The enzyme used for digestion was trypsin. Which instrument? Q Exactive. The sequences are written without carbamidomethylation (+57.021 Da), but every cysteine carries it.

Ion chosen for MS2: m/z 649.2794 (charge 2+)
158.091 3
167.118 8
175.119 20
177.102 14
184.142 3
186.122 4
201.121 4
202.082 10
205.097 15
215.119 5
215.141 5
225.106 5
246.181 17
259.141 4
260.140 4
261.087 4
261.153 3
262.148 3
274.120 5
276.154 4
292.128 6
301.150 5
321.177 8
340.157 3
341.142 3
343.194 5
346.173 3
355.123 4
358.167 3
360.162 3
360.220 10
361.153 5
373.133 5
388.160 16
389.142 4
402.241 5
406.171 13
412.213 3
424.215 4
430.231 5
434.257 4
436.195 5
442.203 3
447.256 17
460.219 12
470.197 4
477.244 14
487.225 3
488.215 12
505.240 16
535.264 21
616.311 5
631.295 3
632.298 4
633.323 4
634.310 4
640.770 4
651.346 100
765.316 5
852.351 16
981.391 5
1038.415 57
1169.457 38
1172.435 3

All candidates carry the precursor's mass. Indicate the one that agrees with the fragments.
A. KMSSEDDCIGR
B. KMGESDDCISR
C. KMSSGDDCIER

KMGESDDCISR, listed as B. Matches (b and y ions) = 4 for A, 9 for B and 4 for C.

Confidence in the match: 0.99
Fragment ions:
mz,ion
175.119,y1
262.148,y2
535.264,y4
765.316,y6
852.351,y7
981.391,y8
1038.415,y9
1169.457,y10
260.140,b2
158.091,y1-NH3
640.770,p-NH3²⁺
361.153,int(CIS)